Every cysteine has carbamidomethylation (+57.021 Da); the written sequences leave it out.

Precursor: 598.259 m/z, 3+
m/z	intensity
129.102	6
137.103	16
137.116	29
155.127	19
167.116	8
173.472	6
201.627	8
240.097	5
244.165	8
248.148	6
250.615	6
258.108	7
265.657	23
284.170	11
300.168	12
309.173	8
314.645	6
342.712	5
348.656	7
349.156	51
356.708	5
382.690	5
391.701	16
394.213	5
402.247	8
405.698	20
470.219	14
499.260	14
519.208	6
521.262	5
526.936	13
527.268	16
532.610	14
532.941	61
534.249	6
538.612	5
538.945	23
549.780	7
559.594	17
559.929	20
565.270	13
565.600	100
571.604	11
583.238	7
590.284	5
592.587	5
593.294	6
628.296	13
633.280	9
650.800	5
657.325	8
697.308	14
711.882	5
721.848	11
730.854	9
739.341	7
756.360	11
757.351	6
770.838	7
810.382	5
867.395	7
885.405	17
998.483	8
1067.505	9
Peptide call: R[Label:13C(6)15N(4)]R[Label:13C(6)15N(4)]S[Phospho]QS[Phospho]IEQESQEK[Label:13C(6)15N(2)] 99%
Monoisotopic mass: 1791.7548 Da
Cleavages seen: 10 of 12
From protein: Pre-mRNA-splicing factor 38B (PRPF38B, Q5VTL8)
Location: 525-537
Observed mass: 1791.755 Da
Order taken from the database: S10-Q11
Annotated peaks:
565.60: parent-H3PO4 3+
349.16: b5-H3PO4 2+
137.12: y1-H2O
265.66: b4-H3PO4 2+
405.70: b6-H3PO4 2+
155.13: y1
885.41: y7
499.26: y4
697.31: b5-H3PO4
470.22: b7-H3PO4 2+
756.36: y6
284.17: y2
998.48: y8
201.63: b3-H3PO4 2+
402.25: b3-H3PO4
167.12: b2 2+
867.40: y7-H2O
739.34: y6-NH3
583.24: b8 2+
770.84: b12-H3PO4 2+
258.11: internal EQ
534.25: b8-H3PO4 2+
250.62: b3 2+
314.65: b4 2+
519.21: b7 2+
757.35: y6 isotope
592.59: parent-NH3 3+
240.10: internal EQ-H2O
394.21: y3-H2O
810.38: b6-H3PO4

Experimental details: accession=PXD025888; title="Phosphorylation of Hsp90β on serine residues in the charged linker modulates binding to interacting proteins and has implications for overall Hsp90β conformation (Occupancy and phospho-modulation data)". Origin (species): Homo sapiens. Spectra from Orbitrap Fusion.